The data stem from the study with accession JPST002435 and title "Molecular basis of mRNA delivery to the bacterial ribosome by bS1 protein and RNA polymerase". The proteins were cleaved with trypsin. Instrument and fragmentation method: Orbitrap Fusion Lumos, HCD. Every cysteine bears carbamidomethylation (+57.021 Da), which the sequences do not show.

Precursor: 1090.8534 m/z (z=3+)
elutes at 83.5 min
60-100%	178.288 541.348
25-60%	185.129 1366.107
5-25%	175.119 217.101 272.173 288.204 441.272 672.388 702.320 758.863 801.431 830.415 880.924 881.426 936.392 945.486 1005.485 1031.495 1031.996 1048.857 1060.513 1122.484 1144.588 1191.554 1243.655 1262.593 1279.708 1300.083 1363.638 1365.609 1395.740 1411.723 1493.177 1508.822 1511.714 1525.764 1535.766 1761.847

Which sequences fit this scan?
REFMDAGEPEIGAIMLFTAMDGSEMPGVIR
Confidence: 99%

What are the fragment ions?
y1 at 175.119, int AI at 185.129, y2 at 288.204, y5 at 541.348, y6 at 672.388, b13++ at 702.320, b14++ at 758.863, y7 at 801.431, b16++ at 880.924, b16++ isotope at 881.426, b8 at 936.392, y9 at 945.486, b19-H2O++ at 1031.495, b19-NH3++ at 1031.996, y10 at 1060.513, y11 at 1191.554, y12 at 1262.593, b24++ at 1300.083, y13 at 1363.638, b25++ at 1365.609

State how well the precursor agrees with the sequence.
Theoretical m/z 1090.8482; mass error +4.7 ppm.

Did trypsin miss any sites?
1, namely after R1.